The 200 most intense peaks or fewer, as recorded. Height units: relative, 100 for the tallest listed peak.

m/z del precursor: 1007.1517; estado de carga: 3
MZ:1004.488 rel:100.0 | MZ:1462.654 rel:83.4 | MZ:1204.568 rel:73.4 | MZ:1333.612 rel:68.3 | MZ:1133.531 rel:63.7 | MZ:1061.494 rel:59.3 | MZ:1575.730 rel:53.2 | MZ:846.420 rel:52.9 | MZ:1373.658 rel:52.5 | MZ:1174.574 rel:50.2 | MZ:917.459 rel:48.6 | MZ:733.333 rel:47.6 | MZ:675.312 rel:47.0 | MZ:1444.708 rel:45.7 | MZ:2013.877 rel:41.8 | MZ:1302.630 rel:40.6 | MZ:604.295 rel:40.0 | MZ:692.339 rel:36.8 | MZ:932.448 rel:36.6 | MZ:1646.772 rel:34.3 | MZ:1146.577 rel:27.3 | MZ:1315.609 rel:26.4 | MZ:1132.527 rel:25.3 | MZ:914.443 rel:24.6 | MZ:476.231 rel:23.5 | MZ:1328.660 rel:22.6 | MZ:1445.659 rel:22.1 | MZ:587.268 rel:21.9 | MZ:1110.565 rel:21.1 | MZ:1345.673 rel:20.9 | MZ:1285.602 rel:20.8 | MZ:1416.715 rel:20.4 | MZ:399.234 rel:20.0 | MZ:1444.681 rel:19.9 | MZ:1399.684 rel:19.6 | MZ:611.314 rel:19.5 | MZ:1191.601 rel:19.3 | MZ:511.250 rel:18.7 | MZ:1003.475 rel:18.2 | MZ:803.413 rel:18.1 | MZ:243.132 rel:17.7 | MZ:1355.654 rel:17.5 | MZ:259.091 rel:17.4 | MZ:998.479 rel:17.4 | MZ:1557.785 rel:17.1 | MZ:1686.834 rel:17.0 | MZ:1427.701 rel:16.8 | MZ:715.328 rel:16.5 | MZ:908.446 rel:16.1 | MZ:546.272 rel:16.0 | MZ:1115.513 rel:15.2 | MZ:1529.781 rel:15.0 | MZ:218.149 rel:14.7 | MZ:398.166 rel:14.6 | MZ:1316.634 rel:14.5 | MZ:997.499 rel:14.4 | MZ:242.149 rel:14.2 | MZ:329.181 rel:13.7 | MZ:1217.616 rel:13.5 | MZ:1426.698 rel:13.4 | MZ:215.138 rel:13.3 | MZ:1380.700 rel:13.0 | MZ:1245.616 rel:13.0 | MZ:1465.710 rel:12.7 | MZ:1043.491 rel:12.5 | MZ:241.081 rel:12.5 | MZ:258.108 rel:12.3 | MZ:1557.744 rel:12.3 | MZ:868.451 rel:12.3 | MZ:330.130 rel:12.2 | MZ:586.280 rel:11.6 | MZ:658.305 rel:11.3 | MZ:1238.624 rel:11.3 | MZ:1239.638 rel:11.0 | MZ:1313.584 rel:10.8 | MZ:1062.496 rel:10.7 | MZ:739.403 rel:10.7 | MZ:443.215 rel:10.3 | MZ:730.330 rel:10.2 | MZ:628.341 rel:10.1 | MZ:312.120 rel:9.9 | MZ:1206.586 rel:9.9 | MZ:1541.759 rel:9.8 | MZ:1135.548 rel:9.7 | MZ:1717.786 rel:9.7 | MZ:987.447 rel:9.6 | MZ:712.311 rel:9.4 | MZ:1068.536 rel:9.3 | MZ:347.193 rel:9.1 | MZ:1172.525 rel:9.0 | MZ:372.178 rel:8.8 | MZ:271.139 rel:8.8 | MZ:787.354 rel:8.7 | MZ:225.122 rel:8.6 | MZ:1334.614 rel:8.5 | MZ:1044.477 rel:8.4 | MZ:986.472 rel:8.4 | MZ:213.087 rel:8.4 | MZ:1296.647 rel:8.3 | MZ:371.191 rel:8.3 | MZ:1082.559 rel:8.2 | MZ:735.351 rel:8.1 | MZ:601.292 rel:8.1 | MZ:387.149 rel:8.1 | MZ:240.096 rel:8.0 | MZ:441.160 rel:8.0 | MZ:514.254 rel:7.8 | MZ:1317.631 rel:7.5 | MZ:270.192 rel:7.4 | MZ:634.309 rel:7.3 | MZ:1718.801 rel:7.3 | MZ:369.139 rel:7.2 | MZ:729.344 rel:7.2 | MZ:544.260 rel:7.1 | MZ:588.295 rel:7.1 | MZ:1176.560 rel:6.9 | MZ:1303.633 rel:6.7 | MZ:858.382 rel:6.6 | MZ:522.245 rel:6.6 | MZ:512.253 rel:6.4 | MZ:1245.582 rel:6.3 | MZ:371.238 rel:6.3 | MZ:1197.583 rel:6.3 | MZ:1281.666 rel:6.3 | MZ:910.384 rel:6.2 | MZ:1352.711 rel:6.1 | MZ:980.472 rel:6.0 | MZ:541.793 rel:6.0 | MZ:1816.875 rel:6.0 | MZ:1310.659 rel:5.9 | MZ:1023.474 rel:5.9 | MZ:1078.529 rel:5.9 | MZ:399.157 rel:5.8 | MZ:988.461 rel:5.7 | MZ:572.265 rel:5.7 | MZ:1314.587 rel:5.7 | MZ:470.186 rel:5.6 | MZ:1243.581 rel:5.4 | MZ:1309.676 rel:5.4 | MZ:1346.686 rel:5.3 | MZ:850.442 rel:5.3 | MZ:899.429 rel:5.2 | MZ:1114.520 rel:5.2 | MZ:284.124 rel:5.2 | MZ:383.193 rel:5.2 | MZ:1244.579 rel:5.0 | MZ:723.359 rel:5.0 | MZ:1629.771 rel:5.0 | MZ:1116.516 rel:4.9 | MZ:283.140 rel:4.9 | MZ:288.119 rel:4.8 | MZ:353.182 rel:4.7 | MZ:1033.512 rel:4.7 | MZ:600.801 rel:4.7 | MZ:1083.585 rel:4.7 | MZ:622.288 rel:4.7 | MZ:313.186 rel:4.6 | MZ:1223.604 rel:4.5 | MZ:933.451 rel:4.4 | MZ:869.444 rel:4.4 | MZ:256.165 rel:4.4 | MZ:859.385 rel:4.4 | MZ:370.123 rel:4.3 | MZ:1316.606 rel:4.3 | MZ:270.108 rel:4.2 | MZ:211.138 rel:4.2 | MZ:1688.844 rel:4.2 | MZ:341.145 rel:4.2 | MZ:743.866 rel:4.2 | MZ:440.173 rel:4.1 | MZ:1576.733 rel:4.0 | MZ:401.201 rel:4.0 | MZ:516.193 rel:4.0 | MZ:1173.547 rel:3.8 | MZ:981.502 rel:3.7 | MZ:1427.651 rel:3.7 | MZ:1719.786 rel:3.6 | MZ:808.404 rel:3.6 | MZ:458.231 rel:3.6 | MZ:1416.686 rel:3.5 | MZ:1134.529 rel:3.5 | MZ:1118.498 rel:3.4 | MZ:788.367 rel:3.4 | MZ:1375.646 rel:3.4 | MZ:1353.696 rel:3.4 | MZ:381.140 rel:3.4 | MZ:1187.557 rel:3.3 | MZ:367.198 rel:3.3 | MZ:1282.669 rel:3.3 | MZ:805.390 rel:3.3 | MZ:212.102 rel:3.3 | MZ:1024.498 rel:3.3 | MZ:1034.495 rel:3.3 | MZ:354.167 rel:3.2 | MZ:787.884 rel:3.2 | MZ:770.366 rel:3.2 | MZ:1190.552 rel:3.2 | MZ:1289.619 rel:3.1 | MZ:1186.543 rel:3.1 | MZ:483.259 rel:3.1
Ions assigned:
y2 +AK	218.149
y3 +E	347.193
y4 +E	476.231
y5 +Q	604.295
y6 +E	733.333
y7 +L	846.420
y8 +A	917.459
y9 +S	1004.488
y10 +E	1133.531
y11 +A	1204.568
y12 +E	1333.612
y13 +E	1462.654
y14 +L	1575.730
y14^2	788.367
y15 +A	1646.772
b2 +RL	270.192
b3 +E	399.234
b4 +M[+15.9949]	546.272
b5 +E	675.312
b6 +K	803.413
b7 +E	932.448
b8 +E	1061.494
b9 +L	1174.574
b10 +Q	1302.630
b11 +A	1373.658
b12 +A	1444.708
b13 +L	1557.785
b14 +E	1686.834
b15^2 +E	908.446
y3-H2O	329.181
y5-H2O	586.280
y5-NH3	587.268
y6-H2O	715.328
y9-H2O	986.472
y10-H2O	1115.513
y12-H2O	1315.609
y12-H2O^2	658.305
b5-CH4SO	611.314
b7-CH4SO	868.451
b7-H2O	914.443
b8-CH4SO	997.499
b8-H2O	1043.491
b8-H2O^2	522.245
b10-NH3	1285.602
b11-CH4SO	1309.676
b11-H2O	1355.654
b12-H2O	1426.698
b20-NH3^2	1135.548
a3	371.238
a9	1146.577
a11	1345.673
a12	1416.715
int(LE-CO)	215.138
int(LE-H2O)	225.122
int(EQ-H2O)	240.096
int(EE-H2O)	241.081
int(LQ)	242.149
int(LE)	243.132
int(AAL)	256.165
int(EQ)	258.108
int(EE)	259.091
int(AES-H2O)	270.108
int(QAA)	271.139
int(AES)	288.119
int(EEA-H2O)	312.120
int(LQA)	313.186
int(EEA)	330.130
int(ELQ-H2O)	353.182
int(EEL-H2O)	354.167
int(EQE-H2O)	369.139
int(ELQ)	371.191
int(EEL)	372.178
int(EQE)	387.149
int(ESAL)	401.201
int(ALEE)	443.215
int(EQEE)	516.193
b7 M+1	933.451
b8 M+1	1062.496
y10-H2O M+1	1116.516
y10 M+1	1134.529
b10 M+1	1303.633
y12-H2O M+1	1316.606
y12 M+1	1334.614
a11 M+1	1346.686
b12-H2O M+1	1427.701
y14 M+1	1576.733
Peptide call: RLEM[+15.9949]EKEELQAALEEAESALEQEEAK
Est. probability: 99%
Next best: none
Modifications: oxidation on M4
Formula: C125H207N33O51S
Calculated monoisotopic mass: 3018.4339 Da
Precursor error: -0.2 ppm
Share of listed intensity explained: 66%
Bonds covered: 23 of 25
Residues whose order the peaks leave open: R1-L2, A25-K26

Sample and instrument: The sample was obtained from Schistosoma mansoni. Conditions of this sample: material: male posterior third (back end); time: adult, 45 days after mouse infection; sex: male. Peptides were generated by digestion with trypsin.